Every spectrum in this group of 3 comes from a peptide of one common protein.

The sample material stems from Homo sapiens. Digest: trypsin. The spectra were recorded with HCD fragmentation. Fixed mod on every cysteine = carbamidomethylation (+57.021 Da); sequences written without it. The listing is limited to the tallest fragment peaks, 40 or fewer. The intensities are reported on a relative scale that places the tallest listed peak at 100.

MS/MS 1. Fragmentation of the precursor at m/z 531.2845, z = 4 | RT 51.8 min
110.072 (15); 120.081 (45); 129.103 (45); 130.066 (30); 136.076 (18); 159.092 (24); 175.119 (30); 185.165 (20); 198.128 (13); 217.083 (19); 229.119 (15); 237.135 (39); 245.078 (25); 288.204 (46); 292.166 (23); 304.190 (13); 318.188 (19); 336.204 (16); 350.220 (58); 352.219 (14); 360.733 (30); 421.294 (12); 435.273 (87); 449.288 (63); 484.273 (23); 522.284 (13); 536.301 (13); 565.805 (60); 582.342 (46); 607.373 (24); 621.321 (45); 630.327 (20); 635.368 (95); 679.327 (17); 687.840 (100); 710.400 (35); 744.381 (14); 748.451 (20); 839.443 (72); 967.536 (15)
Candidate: LVHVWLDEYKEQFFLR
Probability: 0.99
Fragment annotation:
- 110.072: immonium H
- 120.081: immonium F
- 136.076: immonium Y
- 159.092: immonium W
- 175.119: y1
- 185.165: a2
- 217.083: int(DE-CO)
- 229.119: int(LD)
- 237.135: int(VH)
- 245.078: int(DE)
- 288.204: y2
- 292.166: int(YK)
- 318.188: b5++
- 336.204: int(VHV)
- 350.220: b3
- 421.294: a4
- 435.273: y3
- 449.288: b4
- 484.273: y7++
- 522.284: int(VHVW)
- 536.301: int(HVWL)
- 565.805: y8++
- 582.342: y4
- 607.373: a5
- 621.321: y9-H2O++
- 630.327: y9++
- 635.368: b5
- 679.327: y10-NH3++
- 687.840: y10++
- 710.400: y5
- 744.381: y11++
- 748.451: b6
- 839.443: y6
- 967.536: y7

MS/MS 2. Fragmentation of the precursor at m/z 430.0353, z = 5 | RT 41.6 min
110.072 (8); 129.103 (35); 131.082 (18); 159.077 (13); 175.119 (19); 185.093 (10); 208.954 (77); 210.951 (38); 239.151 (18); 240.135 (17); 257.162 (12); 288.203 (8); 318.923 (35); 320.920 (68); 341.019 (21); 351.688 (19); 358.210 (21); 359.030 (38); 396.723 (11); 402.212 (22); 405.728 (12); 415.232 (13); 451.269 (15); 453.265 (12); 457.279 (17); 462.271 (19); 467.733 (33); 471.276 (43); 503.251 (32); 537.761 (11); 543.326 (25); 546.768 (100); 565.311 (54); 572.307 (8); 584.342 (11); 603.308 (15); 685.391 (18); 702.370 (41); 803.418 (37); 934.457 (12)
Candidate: KQTGKPSTIISAMTHNYLR
Probability: 0.99
Fragment annotation:
- 110.072: immonium H
- 131.082: int(TG-CO)
- 159.077: int(TG)
- 175.119: y1
- 185.093: int(PS)
- 239.151: b2-H2O
- 240.135: b2-NH3
- 257.162: b2
- 288.203: y2
- 351.688: y5++
- 358.210: b3
- 402.212: y6++
- 405.728: b8-H2O++
- 415.232: b4
- 451.269: y3
- 462.271: b9-H2O++
- 467.733: y7++
- 471.276: b9++
- 503.251: y8++
- 537.761: y9-H2O++
- 543.326: b5
- 546.768: y9++
- 565.311: y4
- 603.308: y10++
- 702.370: y5
- 803.418: y6
- 934.457: y7

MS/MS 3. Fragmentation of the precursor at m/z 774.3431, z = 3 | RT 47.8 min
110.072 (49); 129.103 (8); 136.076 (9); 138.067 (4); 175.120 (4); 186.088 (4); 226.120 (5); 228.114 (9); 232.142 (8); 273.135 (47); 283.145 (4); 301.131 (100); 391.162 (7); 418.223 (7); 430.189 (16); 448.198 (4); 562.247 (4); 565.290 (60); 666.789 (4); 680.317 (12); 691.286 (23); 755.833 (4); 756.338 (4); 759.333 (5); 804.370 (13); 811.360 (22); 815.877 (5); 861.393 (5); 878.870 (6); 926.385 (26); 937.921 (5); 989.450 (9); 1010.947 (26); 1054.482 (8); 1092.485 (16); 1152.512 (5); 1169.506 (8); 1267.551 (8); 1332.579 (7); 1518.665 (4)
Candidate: HYFNEIGQYDKDMDFWGR
Probability: 0.99
Fragment annotation:
- 110.072: immonium H
- 136.076: immonium Y
- 175.120: y1
- 186.088: int(GQ)
- 232.142: y2
- 273.135: a2
- 283.145: y4++
- 301.131: b2
- 391.162: int(FNE)
- 418.223: y3
- 430.189: b3-H2O
- 448.198: b3
- 562.247: b4
- 565.290: y4
- 666.789: y10++
- 680.317: y5
- 691.286: b5
- 755.833: b12++
- 756.338: b12++ isotope
- 759.333: y12++
- 804.370: b6
- 811.360: y6
- 815.877: y13++
- 861.393: b7
- 878.870: b14++
- 926.385: y7
- 989.450: b8
- 1010.947: y16++
- 1054.482: y8
- 1092.485: y17++
- 1152.512: b9
- 1169.506: y9
- 1267.551: b10
- 1332.579: y10

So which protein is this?
Inactive polypeptide N-acetylgalactosaminyltransferase-like protein 5 (GALNTL5, Q7Z4T8).

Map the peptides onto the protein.
HYFNEIGQYDKDMDFWGR (317-334), KQTGKPSTIISAMTHNYLR (364-382), LVHVWLDEYKEQFFLR (383-398).

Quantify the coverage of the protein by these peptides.
Residues covered: 53; residues in the protein: 443; coverage: 12%.